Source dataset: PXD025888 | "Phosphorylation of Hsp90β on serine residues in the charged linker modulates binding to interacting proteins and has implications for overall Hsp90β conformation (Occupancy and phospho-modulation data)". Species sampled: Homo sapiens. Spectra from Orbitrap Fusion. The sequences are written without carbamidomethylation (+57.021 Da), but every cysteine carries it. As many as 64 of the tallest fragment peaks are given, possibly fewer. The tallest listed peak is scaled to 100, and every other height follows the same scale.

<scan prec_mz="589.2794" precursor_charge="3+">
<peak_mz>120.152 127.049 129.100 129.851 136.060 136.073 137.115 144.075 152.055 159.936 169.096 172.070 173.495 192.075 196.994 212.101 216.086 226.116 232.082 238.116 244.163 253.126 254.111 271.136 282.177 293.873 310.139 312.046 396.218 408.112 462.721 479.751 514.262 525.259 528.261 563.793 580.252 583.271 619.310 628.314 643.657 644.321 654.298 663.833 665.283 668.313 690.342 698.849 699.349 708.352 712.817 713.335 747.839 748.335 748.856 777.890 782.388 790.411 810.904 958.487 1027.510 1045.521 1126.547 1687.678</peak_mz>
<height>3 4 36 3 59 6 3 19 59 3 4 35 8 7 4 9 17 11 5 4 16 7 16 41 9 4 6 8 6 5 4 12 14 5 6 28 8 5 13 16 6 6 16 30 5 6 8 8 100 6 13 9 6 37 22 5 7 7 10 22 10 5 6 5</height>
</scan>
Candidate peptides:
- NGVAAEVS(+79.97)PAK(+8.01)EENPR(+10.01) 99%
Theoretical neutral mass: 1764.8163 Da | Mass error: +0.1 ppm | Backbone bonds with an ion: 9 of 15 | From protein: HIRA-interacting protein 3 (HIRIP3, Q9BW71) | Residues: 118-133 | Measured neutral mass: 1764.816 Da
Identified fragments: 144.075 (a2), 169.096 (int(PA)), 172.070 (b2), 212.101 (int(NP)), 253.126 (b3-H2O), 254.111 (b3-NH3), 271.136 (b3), 282.177 (y2), 396.218 (y3), 479.751 (y8++), 514.262 (y9-H3PO4++), 525.259 (y4), 563.793 (y10-H3PO4++), 583.271 (precursor-H2O+++), 628.314 (y11-H3PO4++), 654.298 (y5), 663.833 (y12-H3PO4++), 699.349 (y13-H3PO4++), 712.817 (y12++), 748.335 (y13++), 790.411 (y6), 958.487 (y8), 1027.510 (y9-H3PO4)